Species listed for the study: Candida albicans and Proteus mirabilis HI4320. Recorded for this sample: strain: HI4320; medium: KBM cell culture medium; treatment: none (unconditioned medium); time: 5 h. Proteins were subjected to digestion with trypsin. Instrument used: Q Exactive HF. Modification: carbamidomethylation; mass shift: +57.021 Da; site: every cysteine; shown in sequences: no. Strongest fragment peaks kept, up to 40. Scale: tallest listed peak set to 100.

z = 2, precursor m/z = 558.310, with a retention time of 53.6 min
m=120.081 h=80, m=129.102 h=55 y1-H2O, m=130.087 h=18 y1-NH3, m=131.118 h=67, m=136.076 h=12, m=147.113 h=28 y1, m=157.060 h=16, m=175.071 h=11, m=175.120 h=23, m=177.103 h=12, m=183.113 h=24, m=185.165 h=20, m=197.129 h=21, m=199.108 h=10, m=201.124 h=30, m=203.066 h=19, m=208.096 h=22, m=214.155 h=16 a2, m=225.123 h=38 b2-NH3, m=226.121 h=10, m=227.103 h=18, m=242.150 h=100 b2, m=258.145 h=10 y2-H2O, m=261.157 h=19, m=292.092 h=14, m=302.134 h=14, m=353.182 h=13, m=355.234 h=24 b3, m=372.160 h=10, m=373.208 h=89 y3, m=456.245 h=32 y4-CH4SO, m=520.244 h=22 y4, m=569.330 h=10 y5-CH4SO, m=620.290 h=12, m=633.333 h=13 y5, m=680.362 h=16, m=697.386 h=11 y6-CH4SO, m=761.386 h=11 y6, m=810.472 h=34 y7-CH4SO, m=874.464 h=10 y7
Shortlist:
#1 LQIQIM[+15.9949]PEK (secure, 99%)
Monoisotopic mass: 1114.6056 Da
Matched intensity: 51%
Precursor neutral mass: 1114.605 Da
Order taken from the database: L1-Q2, P7-E8